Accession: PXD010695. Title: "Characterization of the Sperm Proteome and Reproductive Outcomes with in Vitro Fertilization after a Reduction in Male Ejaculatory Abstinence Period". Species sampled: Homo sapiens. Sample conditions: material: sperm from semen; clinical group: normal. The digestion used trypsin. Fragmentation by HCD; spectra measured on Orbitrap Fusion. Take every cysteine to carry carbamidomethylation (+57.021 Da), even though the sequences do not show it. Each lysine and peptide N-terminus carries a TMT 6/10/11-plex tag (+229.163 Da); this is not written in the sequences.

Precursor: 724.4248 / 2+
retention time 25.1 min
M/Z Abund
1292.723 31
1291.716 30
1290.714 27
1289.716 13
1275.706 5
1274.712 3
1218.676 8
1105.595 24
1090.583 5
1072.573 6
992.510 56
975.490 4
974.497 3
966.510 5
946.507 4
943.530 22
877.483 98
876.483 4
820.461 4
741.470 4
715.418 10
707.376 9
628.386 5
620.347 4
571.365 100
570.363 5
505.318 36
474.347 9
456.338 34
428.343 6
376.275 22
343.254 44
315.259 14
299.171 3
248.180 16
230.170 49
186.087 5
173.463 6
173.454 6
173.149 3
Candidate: LIN[+0.9840]GLSDEK
Reliability: secure, 99%
PTMs: deamidation on N3
Elemental formula: C58[13C]8H112N12[15N]2O21
Calculated monoisotopic mass: 1446.8336 Da
Intensity explained: 75%
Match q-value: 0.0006
Source protein: Dynein axonemal heavy chain 1 (DNAH1, Q9P2D7)
Species: Homo sapiens
Measured neutral mass: 1446.835 Da
Residues whose order the peaks leave open: none
Fragment assignments:
  571.365 b3+
  877.483 y6+
  992.510 y7+
  230.170 cleaved tag
  343.254 b1+
  505.318 y2+
  456.338 b2+
  1105.595 y8+
  943.530 b7+
  376.275 y1+
  315.259 a1+
  715.418 precursor-H2O++
  707.376 y4+
  428.343 a2+
  1072.573 b8+
  628.386 b4+
  975.490 y7-NH3+
  741.470 b5+
  620.347 y3+
  820.461 y5+
  974.497 y7-H2O+